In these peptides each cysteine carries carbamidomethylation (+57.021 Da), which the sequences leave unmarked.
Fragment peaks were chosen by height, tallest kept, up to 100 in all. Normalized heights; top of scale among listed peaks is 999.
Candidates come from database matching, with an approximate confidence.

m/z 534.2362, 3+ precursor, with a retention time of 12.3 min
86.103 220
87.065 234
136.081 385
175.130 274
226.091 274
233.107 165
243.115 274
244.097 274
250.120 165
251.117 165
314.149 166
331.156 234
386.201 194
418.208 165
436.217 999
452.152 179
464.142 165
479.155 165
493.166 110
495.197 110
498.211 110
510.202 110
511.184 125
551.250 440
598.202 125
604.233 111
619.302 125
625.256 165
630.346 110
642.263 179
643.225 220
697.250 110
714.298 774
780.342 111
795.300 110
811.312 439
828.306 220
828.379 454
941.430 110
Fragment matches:
- y4, 436.217
- y5, 551.250
- y6, 714.298
- y8, 941.430
- y4-H2O, 418.208
- y7-NH3, 811.312
- b7-NH3, 643.225
Top candidate: GANQDSSINYDSSSR
Est. probability: 0.90
PTMs: none
Formula: C62H97N21O29
Theoretical neutral mass: 1599.6761 Da
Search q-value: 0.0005
Order not shown by the fragments: G1-S7, I8-N9, S12-R15

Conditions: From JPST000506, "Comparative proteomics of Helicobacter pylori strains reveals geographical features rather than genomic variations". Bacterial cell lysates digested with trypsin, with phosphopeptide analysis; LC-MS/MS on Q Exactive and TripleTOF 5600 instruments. The sample: organism: Helicobacter pylori. Peptides were produced with trypsin as the protease.